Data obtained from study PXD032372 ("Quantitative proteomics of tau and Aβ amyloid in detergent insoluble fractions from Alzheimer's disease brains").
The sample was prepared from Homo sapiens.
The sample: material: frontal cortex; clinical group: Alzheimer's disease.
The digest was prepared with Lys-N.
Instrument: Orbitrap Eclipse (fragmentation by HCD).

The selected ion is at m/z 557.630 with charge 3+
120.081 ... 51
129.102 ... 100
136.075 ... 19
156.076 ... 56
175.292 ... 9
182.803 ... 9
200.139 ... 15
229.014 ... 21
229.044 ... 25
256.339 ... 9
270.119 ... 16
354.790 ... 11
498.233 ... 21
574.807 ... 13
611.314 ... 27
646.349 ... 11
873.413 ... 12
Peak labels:
156.076  y1 +H
270.119  y2 +N
498.233  y4 +DL
611.314  y5 +L
873.413  y7 +DF
200.139  int(AK)
120.081  imm. F
Shortlist:
* KEIAKLDDFLDLNH - 90%
Mods: none; Calculated monoisotopic mass: 1669.8675 Da; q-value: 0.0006; From protein: Ubiquitin-like domain-containing CTD phosphatase 1 (UBLCP1, Q8WVY7); Residues whose order the peaks leave open: K1-D7, D8-F9, D11-L12